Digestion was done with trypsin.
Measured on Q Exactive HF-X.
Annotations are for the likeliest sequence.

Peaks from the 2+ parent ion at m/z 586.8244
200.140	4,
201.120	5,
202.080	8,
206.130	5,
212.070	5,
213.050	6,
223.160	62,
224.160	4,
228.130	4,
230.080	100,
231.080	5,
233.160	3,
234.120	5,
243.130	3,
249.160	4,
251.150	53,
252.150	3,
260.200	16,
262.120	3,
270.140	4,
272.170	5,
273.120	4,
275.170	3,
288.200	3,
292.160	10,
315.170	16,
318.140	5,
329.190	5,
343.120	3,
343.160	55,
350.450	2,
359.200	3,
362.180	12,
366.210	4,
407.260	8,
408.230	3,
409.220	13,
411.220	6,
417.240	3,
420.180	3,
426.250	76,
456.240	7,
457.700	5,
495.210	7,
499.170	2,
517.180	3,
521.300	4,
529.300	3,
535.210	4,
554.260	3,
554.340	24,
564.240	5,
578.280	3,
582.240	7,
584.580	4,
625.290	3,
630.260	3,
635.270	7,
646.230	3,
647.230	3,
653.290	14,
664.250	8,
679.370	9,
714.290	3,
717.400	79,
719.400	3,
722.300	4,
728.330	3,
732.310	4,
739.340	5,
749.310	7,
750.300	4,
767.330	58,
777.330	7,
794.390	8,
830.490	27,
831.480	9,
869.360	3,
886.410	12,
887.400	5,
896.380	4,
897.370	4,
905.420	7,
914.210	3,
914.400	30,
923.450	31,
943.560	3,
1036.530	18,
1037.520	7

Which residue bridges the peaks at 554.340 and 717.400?
The spacing of 163.060 matches tyrosine (Y), whose residue mass is 163.063.

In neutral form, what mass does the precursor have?
First m/z − 1.00728, then × 2: 1171.634 Da.

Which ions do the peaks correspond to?
202.080	a2
212.070	b2-H2O
213.050	b2-NH3
230.080	b2
315.170	a3
329.190	y3
343.160	b3
359.200	y6 2+
409.220	y4-NH3
426.250	y4
456.240	b4
554.340	y5
717.400	y6
830.490	y7
943.560	y8

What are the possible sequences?
DNLIYKPPGR, probability 0.99

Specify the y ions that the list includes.
y3, y4, y5, y6, y7 and y8.

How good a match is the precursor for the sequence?
The error is -0.6 ppm relative to the theoretical m/z of 586.8248.

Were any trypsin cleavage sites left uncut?
None present.